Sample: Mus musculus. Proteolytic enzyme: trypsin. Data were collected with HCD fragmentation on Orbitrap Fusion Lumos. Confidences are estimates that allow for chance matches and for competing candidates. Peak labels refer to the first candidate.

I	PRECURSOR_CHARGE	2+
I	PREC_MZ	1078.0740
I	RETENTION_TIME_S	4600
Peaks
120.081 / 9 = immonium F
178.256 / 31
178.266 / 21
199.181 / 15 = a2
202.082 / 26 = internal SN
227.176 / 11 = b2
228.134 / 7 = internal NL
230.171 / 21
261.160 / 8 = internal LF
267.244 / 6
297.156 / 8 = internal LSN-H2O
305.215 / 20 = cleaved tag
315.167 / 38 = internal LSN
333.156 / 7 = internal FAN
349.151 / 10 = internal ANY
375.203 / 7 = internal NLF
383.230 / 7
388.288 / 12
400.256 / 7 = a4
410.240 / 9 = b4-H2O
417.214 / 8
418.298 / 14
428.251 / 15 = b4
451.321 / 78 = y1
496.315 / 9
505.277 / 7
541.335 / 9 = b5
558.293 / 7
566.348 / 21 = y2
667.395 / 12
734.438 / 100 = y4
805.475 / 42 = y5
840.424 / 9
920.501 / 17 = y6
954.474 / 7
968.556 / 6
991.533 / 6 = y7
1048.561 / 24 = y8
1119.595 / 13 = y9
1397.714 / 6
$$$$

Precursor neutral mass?
It comes to 2154.133 Da, via (m/z − 1.00728) × 2.

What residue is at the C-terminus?
Lysine, symbol K.

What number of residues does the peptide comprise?
Peptide length = 18 residues.

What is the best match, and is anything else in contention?
LLSNLFANYAGADAPADK(+304.21) (prob. 99%)